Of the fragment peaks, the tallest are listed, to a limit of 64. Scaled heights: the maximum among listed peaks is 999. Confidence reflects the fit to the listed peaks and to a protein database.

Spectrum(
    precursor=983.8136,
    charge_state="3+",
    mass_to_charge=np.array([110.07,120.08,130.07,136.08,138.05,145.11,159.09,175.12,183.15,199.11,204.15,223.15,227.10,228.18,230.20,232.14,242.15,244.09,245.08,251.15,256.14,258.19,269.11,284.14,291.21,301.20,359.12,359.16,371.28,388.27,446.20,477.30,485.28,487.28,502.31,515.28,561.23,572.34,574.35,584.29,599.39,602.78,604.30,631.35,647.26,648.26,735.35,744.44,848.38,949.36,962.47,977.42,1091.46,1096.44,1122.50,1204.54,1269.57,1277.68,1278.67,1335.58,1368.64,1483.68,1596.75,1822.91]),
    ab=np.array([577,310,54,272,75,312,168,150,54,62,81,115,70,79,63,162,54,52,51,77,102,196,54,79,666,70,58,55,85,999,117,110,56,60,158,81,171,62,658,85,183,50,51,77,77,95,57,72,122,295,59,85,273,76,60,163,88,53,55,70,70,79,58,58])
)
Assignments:
- y1 +K[iTRAQ4plex], 291.21
- y2 +P, 388.27
- y3 +N, 502.31
- y4 +E, 631.35
- y5 +L, 744.44
- y10, 1277.68
- b1 +[iTRAQ4plex]-S, 232.14
- b3 +PW, 515.28
- b6 +SMD, 848.38
- b7 +E, 977.42
- b8 +N, 1091.46
- b9 +L, 1204.54
- b10 +M, 1335.58
- y3-NH3, 485.28
- b4-H2O, 584.29
- a1, 204.15
- a2, 301.20
- a3, 487.28
- HI-CO internal, 223.15
- AGI internal, 242.15
- EN internal, 244.09
- DE internal, 245.08
- HI internal, 251.15
- PW-CO internal, 256.14
- MH internal, 269.11
- PW internal, 284.14
- DEN internal, 359.12
- imm(H), 110.07
- imm(Y), 136.08
- imm(W), 159.09
- intact tag, 145.11
- y10 iso1, 1278.67
Proposed peptides: {"[iTRAQ4plex]-SPWSMDENLMHISYEAGILENPK[iTRAQ4plex]": "99%"}
Calculated mass: 2948.4292 Da; Matched intensity: 59%; Bond coverage: 13 of 22; Protein: Argininosuccinate synthase (Ass1, P16460); Taxon: Mus musculus

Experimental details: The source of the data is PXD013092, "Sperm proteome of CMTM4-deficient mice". Sample species: Mus musculus. Sample details: material: sperm; itraq mix: Cmtm4 knockout and wild type. Digestion of the proteins employed trypsin. What were the spectra measured on? Q Exactive.